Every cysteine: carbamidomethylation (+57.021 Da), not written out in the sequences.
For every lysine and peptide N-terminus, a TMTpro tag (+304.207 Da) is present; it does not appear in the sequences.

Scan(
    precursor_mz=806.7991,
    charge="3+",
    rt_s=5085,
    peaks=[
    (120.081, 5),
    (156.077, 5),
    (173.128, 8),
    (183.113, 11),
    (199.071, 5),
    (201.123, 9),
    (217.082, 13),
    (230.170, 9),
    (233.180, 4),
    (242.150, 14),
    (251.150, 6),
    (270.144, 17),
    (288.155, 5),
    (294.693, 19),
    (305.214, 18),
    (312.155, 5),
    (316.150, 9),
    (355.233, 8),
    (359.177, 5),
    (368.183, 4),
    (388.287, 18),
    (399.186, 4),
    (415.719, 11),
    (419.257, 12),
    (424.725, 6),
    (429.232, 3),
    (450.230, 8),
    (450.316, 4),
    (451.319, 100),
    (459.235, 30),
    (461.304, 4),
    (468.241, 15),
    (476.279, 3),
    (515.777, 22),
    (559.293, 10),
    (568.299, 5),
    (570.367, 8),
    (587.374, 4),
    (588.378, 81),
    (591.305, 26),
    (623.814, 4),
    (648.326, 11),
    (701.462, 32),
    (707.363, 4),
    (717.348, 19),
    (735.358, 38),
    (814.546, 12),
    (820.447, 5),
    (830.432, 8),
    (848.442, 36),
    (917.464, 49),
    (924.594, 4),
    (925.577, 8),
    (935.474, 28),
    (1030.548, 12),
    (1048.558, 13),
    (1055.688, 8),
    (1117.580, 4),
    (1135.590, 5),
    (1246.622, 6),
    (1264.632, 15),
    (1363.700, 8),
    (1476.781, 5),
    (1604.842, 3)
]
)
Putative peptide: NGDGSLSISEVLQLLHK (prob. 99%)
Chemical formula: C94[13C]14H182N24[15N]4O33
Calculated mass: 2417.3775 Da
Backbone bonds with an ion: 16 of 16
Fragment matches: 451.319 y1, 588.378 y2, 917.464 b7-H2O, 735.358 b5, 848.442 b6, 701.462 y3, 935.474 b7, 591.305 b3, 717.348 b5-H2O, 294.693 y2++, 305.214 cleaved tag, 270.144 internal SLS-H2O, 1264.632 b10, 242.150 internal LQ, 217.082 internal SE, 1048.558 b8, 814.546 y4, 1030.548 b8-H2O, 419.257 b1, 648.326 b4, 183.113 internal SL-H2O, 201.123 internal SL, 316.150 internal SEV, 570.367 y2-H2O, 925.577 y5-NH3, 1363.700 b11, 355.233 internal LQL, 830.432 b6-H2O, 173.128 internal SL-CO, 1055.688 y6, 1246.622 b10-H2O, 251.150 internal LH, 1135.590 b9, 199.071 internal SE-H2O, 1476.781 b12, 288.155 internal SLS, 820.447 a6, 1117.580 b9-H2O, 707.363 a5, 476.279 b2, 429.232 internal ISEV, 1604.842 b13

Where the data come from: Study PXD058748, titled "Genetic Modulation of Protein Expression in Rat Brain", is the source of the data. The material is from Rattus norvegicus. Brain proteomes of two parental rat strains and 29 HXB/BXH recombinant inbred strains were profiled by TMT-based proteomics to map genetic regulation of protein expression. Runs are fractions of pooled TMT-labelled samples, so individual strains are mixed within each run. Experimental condition: material: whole brain. Enzyme: trypsin. Acquisition details: instrument Orbitrap Fusion, fragmentation HCD.